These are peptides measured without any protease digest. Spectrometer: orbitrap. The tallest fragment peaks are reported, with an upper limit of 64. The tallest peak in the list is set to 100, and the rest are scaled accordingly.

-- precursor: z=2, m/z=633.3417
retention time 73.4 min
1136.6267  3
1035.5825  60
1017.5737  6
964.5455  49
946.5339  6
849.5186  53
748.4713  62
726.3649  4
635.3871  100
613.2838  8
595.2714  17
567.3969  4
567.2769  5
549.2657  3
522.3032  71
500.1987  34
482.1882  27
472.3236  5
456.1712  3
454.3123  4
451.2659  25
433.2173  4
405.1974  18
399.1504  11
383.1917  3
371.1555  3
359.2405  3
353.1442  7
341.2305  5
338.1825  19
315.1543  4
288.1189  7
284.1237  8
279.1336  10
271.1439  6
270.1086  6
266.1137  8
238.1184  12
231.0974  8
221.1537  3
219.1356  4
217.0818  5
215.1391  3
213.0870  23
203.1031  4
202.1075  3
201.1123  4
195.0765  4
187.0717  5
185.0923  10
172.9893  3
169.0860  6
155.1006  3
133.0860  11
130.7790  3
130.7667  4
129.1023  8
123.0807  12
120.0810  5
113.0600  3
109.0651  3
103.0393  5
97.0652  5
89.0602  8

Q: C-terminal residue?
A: Y, that is, tyrosine.

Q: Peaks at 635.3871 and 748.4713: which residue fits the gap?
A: The step is 113.0842; leucine or isoleucine (L/I) has residue mass 113.0841 and matches it.

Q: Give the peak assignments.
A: y2 +RY 338.1825 | y3 +L 451.2659 | y4 +A 522.3032 | y5 +L 635.3871 | y6 +L 748.4713 | y7 +T 849.5186 | y8 +D 964.5455 | y9 +A 1035.5825 | y10 +T 1136.6267 | b2 +ET 231.0974 | y8-H2O 946.5339 | y9-H2O 1017.5737 | b2-H2O 213.0870 | b3-H2O 284.1237 | b4-H2O 399.1504 | b5-H2O 500.1987 | b6-H2O 613.2838 | b7-H2O 726.3649 | a2 203.1031 | int AD 187.0717 | int TL 215.1391 | int DT 217.0818 | int TAD-H2O 270.1086 | int TAD 288.1189 | int ALR 341.2305 | int LALR 454.3123

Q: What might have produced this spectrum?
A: ETADTLLALRY
Match probability: 0.99

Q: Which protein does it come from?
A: Glutamine--fructose-6-phosphate aminotransferase [isomerizing] 2 (GFPT2, O94808), residues 426 to 436.

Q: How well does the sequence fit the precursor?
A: +2.0 ppm, based on a calculated m/z of 633.3404.

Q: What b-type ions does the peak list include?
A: b2.

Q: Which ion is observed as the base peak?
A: The ion y5 gives the peak at m/z 635.3871; it corresponds to the last 5 residues (LALRY), charge 1+.